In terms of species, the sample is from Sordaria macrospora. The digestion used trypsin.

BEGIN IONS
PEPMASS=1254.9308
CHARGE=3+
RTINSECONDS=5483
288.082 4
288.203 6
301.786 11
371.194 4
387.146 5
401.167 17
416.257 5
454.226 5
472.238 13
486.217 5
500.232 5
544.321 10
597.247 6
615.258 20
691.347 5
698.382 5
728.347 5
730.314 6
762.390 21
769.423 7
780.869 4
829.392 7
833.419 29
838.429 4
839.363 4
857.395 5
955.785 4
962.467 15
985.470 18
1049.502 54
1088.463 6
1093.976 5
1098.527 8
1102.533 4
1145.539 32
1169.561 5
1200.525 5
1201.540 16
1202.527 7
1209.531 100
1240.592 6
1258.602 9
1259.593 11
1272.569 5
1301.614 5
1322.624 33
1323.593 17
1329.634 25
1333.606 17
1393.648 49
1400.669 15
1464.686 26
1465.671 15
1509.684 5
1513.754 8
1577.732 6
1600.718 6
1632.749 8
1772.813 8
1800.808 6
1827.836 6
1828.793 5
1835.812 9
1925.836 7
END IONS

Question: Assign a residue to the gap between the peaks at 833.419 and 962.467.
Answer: Gap 129.048: glutamate (E), residue mass 129.043.

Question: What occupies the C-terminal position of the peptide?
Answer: It is arginine (R).

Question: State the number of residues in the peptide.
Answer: Number of residues: 35.

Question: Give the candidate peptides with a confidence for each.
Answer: LGDDVDLEQIAAETHGYVGSDIAALC[+57.0215]SEAAM[+15.9949]QQIR
Reliability: 0.99
Close rivals: none in contention

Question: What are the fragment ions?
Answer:
mz,ion
288.203,y2
416.257,y3
544.321,y4
691.347,y5
762.390,y6
833.419,y7
962.467,y8
1049.502,y9
1209.531,y10
1322.624,y11
1393.648,y12
1464.686,y13
401.167,b4
500.232,b5
615.258,b6
728.347,b7
857.395,b8
1098.527,b10
1169.561,b11
1240.592,b12
1827.836,b17
1465.671,b28^2
1145.539,y10-CH4SO
780.869,y14-NH3^2
1509.684,y28-NH3^2
597.247,b6-H2O
839.363,b8-H2O
472.238,a5
829.392,a8
288.082,internal GDD
371.194,internal LEQ
486.217,internal DLEQ

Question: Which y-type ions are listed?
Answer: y2, y3, y4, y5, y6, y7, y8, y9, y10, y11, y12 and y13.

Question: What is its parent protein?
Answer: CDC48 protein (SMACR_00109, A0A8S8ZNS3), residues 410 to 444.

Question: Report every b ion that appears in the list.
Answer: b4, b5, b6, b7, b8, b10, b11, b12, b17 and b28.